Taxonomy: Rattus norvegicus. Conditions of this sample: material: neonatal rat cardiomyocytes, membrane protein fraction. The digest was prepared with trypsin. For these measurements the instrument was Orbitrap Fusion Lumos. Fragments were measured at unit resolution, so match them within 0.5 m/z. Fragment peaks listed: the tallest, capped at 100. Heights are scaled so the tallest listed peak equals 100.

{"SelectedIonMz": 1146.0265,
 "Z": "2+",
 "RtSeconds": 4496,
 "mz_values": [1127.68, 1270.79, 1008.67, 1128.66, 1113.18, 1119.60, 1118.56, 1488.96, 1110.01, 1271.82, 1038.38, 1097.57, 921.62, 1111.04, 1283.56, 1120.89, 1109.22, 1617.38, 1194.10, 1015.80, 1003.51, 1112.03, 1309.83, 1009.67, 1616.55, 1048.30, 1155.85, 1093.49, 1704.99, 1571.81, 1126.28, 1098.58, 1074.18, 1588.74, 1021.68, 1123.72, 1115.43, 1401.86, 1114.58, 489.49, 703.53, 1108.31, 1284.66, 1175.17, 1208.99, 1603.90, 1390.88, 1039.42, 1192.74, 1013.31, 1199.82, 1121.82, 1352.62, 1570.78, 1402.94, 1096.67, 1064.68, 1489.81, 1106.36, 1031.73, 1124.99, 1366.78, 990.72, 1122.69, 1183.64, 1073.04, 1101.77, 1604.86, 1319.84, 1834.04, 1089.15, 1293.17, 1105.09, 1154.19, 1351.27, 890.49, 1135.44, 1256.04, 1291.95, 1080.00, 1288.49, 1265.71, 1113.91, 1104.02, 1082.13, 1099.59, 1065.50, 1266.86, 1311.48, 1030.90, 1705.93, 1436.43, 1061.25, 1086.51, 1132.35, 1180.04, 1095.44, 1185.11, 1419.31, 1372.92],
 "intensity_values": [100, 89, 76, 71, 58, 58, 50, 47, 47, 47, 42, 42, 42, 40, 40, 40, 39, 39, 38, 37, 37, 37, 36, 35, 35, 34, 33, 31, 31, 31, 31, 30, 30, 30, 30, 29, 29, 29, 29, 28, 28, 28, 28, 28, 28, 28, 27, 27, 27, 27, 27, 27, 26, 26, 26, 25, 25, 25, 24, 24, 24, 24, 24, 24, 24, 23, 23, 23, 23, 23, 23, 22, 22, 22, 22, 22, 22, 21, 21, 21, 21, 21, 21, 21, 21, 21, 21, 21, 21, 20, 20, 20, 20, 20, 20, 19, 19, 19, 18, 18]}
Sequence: SQIEETDSMDFSSMTLTQIK (99%)
Chemical formula: C95H155N23O38S2
Precursor error: +1.7 ppm
Intensity explained: 30%
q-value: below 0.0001
Precursor neutral mass: 2290.038 Da
Identified fragments: 489.49 (y4+), 703.53 (y6+), 890.49 (b8+), 921.62 (y8+), 1003.51 (b9-H2O+), 1008.67 (y9+), 1009.67 (y9+ M+1), 1118.56 (b10-H2O+), 1155.85 (y10+), 1270.79 (y11+), 1271.82 (y11+ M+1), 1283.56 (b11+), 1284.66 (b11+ M+1), 1352.62 (b12-H2O+), 1401.86 (y12+), 1402.94 (y12+ M+1), 1488.96 (y13+), 1489.81 (y13+ M+1), 1570.78 (b14-H2O+), 1571.81 (b14-H2O+ M+1), 1588.74 (b14+), 1603.90 (y14+), 1604.86 (y14+ M+1), 1704.99 (y15+), 1705.93 (y15+ M+1), 1834.04 (y16+)